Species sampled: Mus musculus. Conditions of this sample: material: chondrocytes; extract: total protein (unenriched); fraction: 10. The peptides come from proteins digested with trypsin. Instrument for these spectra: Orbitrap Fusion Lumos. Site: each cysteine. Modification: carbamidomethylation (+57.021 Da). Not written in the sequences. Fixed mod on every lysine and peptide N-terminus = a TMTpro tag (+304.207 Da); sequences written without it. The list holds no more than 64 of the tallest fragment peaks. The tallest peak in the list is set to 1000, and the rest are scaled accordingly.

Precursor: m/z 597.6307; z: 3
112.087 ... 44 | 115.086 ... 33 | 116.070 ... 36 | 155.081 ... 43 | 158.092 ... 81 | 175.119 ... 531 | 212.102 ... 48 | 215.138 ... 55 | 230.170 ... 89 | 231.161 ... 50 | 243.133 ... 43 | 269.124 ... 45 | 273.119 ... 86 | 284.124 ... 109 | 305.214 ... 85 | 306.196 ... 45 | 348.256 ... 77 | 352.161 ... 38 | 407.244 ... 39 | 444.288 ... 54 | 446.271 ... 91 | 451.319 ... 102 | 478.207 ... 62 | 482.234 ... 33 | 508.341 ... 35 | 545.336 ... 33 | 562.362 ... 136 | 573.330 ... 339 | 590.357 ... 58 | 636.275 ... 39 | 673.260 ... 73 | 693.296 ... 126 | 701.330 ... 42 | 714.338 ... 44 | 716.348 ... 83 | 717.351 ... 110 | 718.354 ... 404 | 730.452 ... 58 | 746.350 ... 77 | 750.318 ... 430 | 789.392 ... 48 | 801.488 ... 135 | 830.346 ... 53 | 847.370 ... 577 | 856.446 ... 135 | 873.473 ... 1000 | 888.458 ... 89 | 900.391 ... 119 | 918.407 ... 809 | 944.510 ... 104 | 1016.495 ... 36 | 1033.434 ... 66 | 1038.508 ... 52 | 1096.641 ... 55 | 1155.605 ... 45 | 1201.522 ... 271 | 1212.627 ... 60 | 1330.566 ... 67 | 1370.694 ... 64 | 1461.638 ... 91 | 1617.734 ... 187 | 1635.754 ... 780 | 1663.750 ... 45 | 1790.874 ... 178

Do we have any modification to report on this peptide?
Negative.

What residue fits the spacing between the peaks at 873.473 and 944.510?
The gap equals 71.037 and corresponds to alanine (A), which has a residue mass of 71.037.

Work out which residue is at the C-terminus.
That is arginine (R).

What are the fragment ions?
175.119 y(1) +R, 478.207 y(4) +GMD, 636.275 y(6) +GT, 693.296 y(7) +G, 750.318 y(8) +G, 847.370 y(9) +P, 918.407 y(10) +A, 1033.434 y(11) +D, 1201.522 y(13) +PA, 1330.566 y(14) +E, 231.161 b(1)^2+ +R, 590.357 b(2) +E, 873.473 b(5) +PAD, 944.510 b(6) +A, 1155.605 b(9) +PGG, 1212.627 b(10) +G, 1370.694 b(12) +TG, 158.092 y(1)-NH3, 273.119 y(2)-NH3, 830.346 y(9)-NH3, 900.391 y(10)-H2O, 573.330 b(2)-NH3, 856.446 b(5)-NH3, 562.362 a(2), 1790.874 precursor, 155.081 internal PG, 212.102 internal PGG, 269.124 internal PGGG, 284.124 internal PAD, 112.087 imm R-NH3, 305.214 whole tag

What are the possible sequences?
1) REPADAPGGGTGMDR (almost certain, 99%)

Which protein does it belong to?
Scaffold attachment factor B1 (Safb, D3YXK2), residues 317 to 331.